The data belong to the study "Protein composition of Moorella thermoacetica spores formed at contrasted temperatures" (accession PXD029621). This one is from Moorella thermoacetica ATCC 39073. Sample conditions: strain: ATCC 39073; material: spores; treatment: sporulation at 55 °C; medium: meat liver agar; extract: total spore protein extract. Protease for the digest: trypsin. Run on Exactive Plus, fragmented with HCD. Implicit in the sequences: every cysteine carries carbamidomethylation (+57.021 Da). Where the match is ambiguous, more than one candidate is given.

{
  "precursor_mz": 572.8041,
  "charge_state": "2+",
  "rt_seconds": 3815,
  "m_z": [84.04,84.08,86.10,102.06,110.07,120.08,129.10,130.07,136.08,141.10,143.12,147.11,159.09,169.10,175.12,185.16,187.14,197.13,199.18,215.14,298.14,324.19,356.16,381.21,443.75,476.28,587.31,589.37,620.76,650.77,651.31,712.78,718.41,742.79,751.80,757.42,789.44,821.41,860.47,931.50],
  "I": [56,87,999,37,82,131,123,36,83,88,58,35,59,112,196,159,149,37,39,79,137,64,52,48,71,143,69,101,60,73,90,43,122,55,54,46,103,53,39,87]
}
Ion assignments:
- 175.12: y1
- 476.28: y4
- 589.37: y5
- 718.41: y6
- 789.44: y7
- 443.75: y8++
- 356.16: b3
- 651.31: b6-H2O
- 84.04: a1
- 141.10: PA-CO internal
- 169.10: PA internal
- 187.14: IT-CO internal
- 197.13: IT-H2O internal
- 215.14: IT internal
- 298.14: PAE internal
- 86.10: immonium L/I
- 102.06: immonium E
- 120.08: immonium F
ID: (-17.03)-QFPAEITISR 0.99
Modifications: cyclisation to pyroglutamate on the N-terminus; Precursor mass error: +1.1 ppm; Share of listed intensity explained: 65%; Bonds covered: 6 of 9